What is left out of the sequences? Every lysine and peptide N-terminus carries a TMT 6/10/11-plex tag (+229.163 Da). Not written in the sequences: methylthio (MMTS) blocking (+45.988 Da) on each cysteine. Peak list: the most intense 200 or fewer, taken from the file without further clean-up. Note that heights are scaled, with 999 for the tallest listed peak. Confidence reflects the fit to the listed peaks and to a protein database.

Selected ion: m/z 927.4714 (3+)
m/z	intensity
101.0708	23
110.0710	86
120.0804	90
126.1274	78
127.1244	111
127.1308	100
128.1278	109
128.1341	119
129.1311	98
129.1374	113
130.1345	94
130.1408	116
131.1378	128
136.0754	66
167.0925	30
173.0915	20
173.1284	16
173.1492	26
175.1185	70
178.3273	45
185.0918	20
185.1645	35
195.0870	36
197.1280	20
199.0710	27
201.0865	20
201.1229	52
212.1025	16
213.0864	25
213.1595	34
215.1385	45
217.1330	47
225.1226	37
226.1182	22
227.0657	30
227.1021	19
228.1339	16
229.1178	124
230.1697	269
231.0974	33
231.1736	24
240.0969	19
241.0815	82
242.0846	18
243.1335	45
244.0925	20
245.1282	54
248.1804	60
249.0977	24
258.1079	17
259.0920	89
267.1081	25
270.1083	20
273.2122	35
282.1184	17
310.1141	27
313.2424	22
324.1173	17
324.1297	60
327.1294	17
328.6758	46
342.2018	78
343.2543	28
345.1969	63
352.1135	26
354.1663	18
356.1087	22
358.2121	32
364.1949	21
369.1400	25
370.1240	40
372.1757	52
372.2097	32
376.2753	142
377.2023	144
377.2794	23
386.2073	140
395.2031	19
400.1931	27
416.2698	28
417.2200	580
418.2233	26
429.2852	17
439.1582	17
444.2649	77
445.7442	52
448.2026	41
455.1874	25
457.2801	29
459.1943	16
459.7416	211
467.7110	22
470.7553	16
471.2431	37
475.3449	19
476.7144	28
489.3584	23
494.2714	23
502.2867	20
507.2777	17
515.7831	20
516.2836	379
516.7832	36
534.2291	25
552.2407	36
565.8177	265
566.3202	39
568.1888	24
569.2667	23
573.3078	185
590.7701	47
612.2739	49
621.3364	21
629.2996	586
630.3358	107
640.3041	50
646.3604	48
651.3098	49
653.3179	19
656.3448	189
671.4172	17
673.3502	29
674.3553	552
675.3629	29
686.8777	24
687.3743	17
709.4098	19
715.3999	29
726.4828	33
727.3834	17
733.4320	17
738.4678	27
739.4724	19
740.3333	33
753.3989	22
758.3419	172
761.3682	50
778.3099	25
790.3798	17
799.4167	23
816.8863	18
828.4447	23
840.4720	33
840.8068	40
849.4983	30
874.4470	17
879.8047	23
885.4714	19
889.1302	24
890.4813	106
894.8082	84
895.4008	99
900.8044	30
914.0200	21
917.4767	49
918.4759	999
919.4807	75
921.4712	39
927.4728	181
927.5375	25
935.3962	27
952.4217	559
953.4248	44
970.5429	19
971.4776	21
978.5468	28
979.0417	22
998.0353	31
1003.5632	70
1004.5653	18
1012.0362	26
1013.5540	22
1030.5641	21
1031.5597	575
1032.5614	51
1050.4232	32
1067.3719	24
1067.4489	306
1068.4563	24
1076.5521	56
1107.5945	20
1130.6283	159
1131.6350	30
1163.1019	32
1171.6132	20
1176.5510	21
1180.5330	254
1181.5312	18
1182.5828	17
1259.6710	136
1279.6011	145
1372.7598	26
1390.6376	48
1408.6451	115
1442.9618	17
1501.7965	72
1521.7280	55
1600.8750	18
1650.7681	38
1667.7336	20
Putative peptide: DVQ(+0.98)TPFLVELEVLDGHEPDGGQR (prob. 99%)
Mods: deamidation on Q3
Monoisotopic mass: 2779.3867 Da
Precursor error: +2.0 ppm
Matched intensity: 72%
Bond coverage: 18 of 22
Protein match: Acyl-coenzyme A thioesterase 2, mitochondrial (Acot2, Q9QYR9)
Residues: 138-160
Organism: Mus musculus
Neutral mass: 2779.392 Da
Order not shown by the fragments: P5-F6, P18-D19, G20-Q22
Identified fragments:
  175.1185 y1
  417.2200 y4
  629.2996 y6
  758.3419 y7
  895.4008 y8
  448.2026 y8(2+)
  952.4217 y9
  476.7144 y9(2+)
  1067.4489 y10
  534.2291 y10(2+)
  1180.5330 y11
  590.7701 y11(2+)
  1279.6011 y12
  640.3041 y12(2+)
  1408.6451 y13
  1521.7280 y14
  761.3682 y14(2+)
  1650.7681 y15
  345.1969 b1
  444.2649 b2
  573.3078 b3
  674.3553 b4
  918.4759 b6
  1031.5597 b7
  1130.6283 b8
  1259.6710 b9
  1372.7598 b10
  1501.7965 b11
  1600.8750 b12
  1012.0362 b16(2+)
  1076.5521 b17(2+)
  1182.5828 b19(2+)
  400.1931 y4-NH3
  612.2739 y6-NH3
  740.3333 y7-H2O
  935.3962 y9-NH3
  467.7110 y9-H2O(2+)
  1050.4232 y10-NH3
  1390.6376 y13-H2O
  816.8863 y15-H2O(2+)
  656.3448 b4-H2O
  753.3989 b5-H2O
  1013.5540 b7-H2O
  416.2698 a2
  646.3604 a4
  890.4813 a6
  1003.5632 a7
  921.4712 precursor-H2O(3+)
  927.4728 precursor(3+)
  167.0925 GH-CO internal
  185.0918 PD-CO internal
  185.1645 LV-CO internal
  195.0870 GH internal
  201.1229 VQ(+0.98)-CO internal
  213.0864 PD internal
  213.1595 LV internal
  215.1385 EL-CO internal
  217.1330 PF-CO internal
  225.1226 EL-H2O internal
  227.1021 EP internal
  229.1178 VQ(+0.98) internal
  231.0974 Q(+0.98)T internal
  243.1335 EL internal
  245.1282 PF internal
  249.0977 HE-H2O internal
  267.1081 HE internal
  270.1083 PDG internal
  310.1141 DGH internal
  324.1297 GHE internal
  327.1294 PDGG internal
  342.2018 LVE internal
  354.1663 ELE-H2O internal
  358.2121 PFL internal
  372.1757 ELE internal
  439.1582 DGHE internal
  455.1874 PDGGQ internal
  457.2801 PFLV internal
  471.2431 VELE internal
  101.0708 imm Q
  110.0710 imm H
  120.0804 imm F
  230.1697 intact tag
  126.1274 reporter ion
  127.1244 reporter ion
  127.1308 reporter ion
  128.1278 reporter ion
  128.1341 reporter ion
  129.1311 reporter ion
  129.1374 reporter ion
  130.1345 reporter ion
  130.1408 reporter ion
  131.1378 reporter ion
  231.1736 intact tag M+1
  418.2233 y4 M+1
  675.3629 b4 M+1
  919.4807 b6 M+1
  953.4248 y9 M+1
  1004.5653 a7 M+1
  1032.5614 b7 M+1
  1068.4563 y10 M+1
  1131.6350 b8 M+1
  1181.5312 y11 M+1

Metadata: The sample originates from Mus musculus. Sample details: strain: C57BL/6J; material: quadriceps muscle; extract: TiO2 phosphopeptide enrichment (acetyl-lysine flow-through); sex: male; mixed groups: young, aged, aged + Corylin, pooled reference. Proteins were digested with trypsin. Spectra from Orbitrap Fusion Lumos.